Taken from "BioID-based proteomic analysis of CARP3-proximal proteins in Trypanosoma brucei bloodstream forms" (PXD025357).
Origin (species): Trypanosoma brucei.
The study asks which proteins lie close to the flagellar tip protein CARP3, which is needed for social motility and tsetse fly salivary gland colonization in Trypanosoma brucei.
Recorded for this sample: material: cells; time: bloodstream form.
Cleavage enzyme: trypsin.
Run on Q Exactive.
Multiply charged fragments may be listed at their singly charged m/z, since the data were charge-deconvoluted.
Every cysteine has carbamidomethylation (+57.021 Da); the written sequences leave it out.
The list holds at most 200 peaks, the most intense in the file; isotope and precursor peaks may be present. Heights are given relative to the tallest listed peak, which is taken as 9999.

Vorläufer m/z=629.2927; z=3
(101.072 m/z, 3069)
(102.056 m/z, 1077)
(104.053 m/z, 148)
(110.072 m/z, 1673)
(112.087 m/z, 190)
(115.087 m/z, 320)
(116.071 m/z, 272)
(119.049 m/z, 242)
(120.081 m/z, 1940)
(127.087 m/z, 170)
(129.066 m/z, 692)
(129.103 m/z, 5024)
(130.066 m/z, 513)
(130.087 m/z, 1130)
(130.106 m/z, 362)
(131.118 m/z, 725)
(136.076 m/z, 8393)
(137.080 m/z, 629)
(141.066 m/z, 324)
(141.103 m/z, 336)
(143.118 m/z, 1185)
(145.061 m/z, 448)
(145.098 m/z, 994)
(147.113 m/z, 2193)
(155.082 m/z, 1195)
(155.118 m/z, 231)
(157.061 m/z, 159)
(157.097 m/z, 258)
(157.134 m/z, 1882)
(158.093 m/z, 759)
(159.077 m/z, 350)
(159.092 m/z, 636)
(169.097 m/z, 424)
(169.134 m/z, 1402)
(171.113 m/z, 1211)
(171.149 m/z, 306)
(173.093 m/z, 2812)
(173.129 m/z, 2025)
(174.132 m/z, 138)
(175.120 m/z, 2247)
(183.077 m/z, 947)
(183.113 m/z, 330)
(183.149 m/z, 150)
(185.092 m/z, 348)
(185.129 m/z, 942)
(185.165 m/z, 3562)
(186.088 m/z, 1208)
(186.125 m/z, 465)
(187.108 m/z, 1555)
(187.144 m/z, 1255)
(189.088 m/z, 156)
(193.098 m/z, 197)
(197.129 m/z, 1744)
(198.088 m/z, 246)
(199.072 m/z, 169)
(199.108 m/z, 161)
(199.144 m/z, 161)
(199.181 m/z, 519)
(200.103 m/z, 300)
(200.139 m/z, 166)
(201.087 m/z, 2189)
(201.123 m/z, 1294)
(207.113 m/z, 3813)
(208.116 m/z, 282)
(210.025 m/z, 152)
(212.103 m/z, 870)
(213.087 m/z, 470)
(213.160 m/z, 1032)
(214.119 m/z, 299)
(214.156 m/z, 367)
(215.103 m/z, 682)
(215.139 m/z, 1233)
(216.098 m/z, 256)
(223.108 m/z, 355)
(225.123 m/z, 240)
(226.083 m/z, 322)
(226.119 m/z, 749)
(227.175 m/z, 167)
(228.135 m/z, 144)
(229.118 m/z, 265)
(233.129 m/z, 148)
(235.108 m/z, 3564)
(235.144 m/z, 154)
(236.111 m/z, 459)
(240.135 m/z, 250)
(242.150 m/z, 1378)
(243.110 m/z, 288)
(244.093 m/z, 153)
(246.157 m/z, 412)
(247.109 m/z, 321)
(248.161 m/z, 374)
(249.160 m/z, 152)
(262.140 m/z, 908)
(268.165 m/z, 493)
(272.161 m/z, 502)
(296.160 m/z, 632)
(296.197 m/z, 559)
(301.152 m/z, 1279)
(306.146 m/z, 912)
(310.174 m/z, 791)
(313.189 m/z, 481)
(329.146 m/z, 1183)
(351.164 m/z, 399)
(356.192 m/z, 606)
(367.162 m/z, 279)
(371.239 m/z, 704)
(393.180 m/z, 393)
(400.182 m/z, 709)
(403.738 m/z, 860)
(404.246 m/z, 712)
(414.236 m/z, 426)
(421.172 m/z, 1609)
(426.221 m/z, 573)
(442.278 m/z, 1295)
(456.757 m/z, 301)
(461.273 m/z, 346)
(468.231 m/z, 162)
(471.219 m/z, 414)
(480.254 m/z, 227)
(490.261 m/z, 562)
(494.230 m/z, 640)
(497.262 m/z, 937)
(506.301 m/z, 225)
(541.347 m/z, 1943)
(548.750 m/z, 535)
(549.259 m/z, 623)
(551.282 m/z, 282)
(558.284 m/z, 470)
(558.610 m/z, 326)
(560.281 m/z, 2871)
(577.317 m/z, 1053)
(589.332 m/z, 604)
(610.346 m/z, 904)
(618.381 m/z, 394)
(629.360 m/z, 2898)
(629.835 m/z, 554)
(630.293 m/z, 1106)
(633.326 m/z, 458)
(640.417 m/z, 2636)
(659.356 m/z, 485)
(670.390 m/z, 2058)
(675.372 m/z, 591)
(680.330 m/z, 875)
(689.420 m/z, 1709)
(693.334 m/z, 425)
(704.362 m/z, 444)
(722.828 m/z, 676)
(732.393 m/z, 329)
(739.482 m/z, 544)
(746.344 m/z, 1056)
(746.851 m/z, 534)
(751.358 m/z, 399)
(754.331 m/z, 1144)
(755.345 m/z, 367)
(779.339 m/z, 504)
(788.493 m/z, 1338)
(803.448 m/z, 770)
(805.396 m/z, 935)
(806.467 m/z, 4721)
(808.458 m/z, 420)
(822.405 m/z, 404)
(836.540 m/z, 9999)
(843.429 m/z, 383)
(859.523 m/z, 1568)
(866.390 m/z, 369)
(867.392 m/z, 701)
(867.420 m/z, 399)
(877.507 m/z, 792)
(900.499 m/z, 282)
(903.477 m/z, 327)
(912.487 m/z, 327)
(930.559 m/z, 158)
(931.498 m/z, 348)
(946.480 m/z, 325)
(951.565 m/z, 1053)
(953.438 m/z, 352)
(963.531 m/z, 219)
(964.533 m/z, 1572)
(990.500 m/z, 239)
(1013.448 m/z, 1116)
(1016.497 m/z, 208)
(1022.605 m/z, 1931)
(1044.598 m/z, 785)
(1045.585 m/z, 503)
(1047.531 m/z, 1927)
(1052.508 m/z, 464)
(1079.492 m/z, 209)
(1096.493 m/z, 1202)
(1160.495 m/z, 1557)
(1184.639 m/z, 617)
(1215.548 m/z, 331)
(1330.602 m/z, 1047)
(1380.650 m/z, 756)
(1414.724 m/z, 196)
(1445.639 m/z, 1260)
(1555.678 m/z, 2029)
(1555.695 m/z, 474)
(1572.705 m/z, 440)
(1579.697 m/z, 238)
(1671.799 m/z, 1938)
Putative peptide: EALQNAVM[Oxidation]FDKETMDK - 90%
Mods: oxidation on M8
Molecular formula: C79H128N20O29S2
Calculated monoisotopic mass: 1884.8598 Da
Matched intensity: 17%
Source protein: 40S ribosomal protein S25 (Tb03.1J15.510, Q57XX0)
Residues: 40-55
Organism: Trypanosoma brucei
Observed mass: 1884.856 Da
Order not shown by the fragments: E1-A2, A6-V7, M8-F9, K11-E12
Identified fragments: imm(Q) at 101.072 | a1 at 102.056 | imm(M) at 104.053 | imm(F) at 120.081 | y1-H2O at 129.103 | y1-NH3 at 130.087 | y1-H2O isotope at 130.106 | y1 at 147.113 | a2 at 173.093 | b2-H2O at 183.077 | b2 at 201.087 | y2 at 262.140 | b3-H2O at 296.160 | y3 at 393.180 | y4 at 494.230 | y12++ at 722.828 | y6 at 751.358 | y7 at 866.390 | y9-CH4SO at 1096.493 | y9 at 1160.495 | y11 at 1330.602 | y12-CH4SO at 1380.650 | y13-NH3 at 1555.678 | y13 at 1572.705